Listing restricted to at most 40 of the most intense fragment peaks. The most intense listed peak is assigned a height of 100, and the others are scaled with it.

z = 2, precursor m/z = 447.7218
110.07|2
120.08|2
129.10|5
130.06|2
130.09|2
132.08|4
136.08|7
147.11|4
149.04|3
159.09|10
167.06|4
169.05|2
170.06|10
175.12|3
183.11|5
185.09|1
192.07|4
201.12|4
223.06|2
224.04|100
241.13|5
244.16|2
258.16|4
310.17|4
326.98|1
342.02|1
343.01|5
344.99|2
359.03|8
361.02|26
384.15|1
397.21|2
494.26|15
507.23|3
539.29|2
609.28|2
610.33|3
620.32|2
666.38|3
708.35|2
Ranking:
  WVDPSYK [0.99]
Mods: none; Chemical formula: C43H59N9O12; Matched intensity: 21%; Backbone bonds with an ion: 6 of 6; Neutral mass: 893.429 Da; Residues the ladder does not order: none
Fragment annotation: {"147.11": "y1 +K", "310.17": "y2 +Y", "397.21": "y3 +S", "494.26": "y4 +P", "609.28": "y5 +D", "708.35": "y6 +V", "129.10": "y1-18", "130.09": "y1-17", "258.16": "a2", "136.08": "immonium Y", "159.09": "immonium W"}

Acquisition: The peptides come from proteins digested with trypsin. MS used: Q Exactive HF.